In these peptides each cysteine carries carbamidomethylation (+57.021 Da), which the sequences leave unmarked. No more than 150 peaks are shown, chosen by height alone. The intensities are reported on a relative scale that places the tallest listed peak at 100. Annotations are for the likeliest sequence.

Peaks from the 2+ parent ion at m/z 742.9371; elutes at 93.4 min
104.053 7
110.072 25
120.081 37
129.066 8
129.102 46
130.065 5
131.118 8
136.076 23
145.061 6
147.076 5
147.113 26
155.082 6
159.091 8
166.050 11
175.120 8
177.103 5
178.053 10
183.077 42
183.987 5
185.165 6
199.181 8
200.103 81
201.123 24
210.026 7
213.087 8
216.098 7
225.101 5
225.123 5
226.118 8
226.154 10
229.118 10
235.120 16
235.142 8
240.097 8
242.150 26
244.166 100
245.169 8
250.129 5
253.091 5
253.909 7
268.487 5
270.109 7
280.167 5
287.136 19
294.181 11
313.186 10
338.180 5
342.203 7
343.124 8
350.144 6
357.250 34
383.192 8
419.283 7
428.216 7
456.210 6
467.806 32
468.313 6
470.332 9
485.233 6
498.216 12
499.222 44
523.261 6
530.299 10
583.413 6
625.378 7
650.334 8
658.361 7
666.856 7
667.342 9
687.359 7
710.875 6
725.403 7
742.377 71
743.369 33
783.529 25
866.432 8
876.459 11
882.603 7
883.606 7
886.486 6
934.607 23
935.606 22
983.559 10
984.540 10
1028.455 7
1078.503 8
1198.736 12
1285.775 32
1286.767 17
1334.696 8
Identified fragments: 147.113 y1, 244.166 y2, 357.250 y3, 470.332 y4, 583.413 y5, 783.529 y7, 882.603 y8, 1198.736 y11, 1285.775 y12, 200.103 b2, 287.136 b3, 129.102 y1-H2O, 226.154 y2-H2O, 183.077 b2-NH3, 270.109 b3-NH3, 245.169 y2 iso1, 883.606 y8 iso1
Likeliest peptide: AQSSQTVSILILPK (prob. 99%)
Modifications: none
Error: -0.9 ppm
Explained intensity: 36%
Backbone bonds with an ion: 9 of 13
Observed mass: 1483.860 Da
Order not fixed by the main ion series: A1-Q2, S4-T6, S8-I9

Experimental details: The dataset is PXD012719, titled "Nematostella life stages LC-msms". The sample comes from Nematostella vectensis. The proteins underwent trypsin digestion. The instrument in this experiment was Q Exactive; ions were fragmented by HCD.